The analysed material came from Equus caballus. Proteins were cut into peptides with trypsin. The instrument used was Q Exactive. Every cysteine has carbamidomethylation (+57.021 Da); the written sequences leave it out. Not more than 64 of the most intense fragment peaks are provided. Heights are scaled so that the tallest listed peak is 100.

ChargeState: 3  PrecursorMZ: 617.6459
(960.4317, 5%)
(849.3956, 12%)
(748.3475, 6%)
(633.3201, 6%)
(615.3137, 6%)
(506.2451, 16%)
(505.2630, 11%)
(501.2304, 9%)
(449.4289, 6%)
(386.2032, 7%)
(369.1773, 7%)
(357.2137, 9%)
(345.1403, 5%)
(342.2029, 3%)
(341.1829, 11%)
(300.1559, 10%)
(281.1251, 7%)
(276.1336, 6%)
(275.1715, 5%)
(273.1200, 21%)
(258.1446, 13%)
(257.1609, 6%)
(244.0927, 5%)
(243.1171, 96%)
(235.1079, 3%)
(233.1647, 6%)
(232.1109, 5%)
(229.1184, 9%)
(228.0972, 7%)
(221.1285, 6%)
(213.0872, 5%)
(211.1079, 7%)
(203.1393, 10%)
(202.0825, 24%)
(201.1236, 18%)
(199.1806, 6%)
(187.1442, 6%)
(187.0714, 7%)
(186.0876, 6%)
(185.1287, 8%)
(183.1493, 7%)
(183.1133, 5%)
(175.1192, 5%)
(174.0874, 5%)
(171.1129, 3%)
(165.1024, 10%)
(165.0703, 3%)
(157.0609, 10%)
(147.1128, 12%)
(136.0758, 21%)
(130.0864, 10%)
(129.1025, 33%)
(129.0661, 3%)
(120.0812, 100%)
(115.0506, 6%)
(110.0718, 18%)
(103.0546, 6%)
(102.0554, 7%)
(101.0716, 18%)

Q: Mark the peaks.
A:
* 147.11 = y1
* 275.17 = y2
* 505.26 = y4
* 633.32 = y5
* 748.35 = y6
* 849.40 = y7
* 202.08 = b2
* 273.12 = b3
* 386.20 = b4
* 501.23 = b5
* 129.10 = y1-18
* 130.09 = y1-17
* 257.16 = y2-18
* 258.14 = y2-17
* 615.31 = y5-18
* 960.43 = y8-17
* 369.18 = b4-17
* 174.09 = a2
* 300.16 = internal-ALD
* 342.20 = internal-LDI
* 345.14 = internal-QTD
* 101.07 = imm Q
* 102.06 = imm E
* 120.08 = imm F

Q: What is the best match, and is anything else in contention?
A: SNALDIIFQTDQTEQK (confidence 99%)

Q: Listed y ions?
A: y1, y2, y4, y5, y6 and y7.

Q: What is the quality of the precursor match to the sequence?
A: Theoretical m/z 617.6425; mass error +5.5 ppm.

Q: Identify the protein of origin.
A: Complement C1s subcomponent (C1S, A0A9L0SXE9), residues 286 to 301.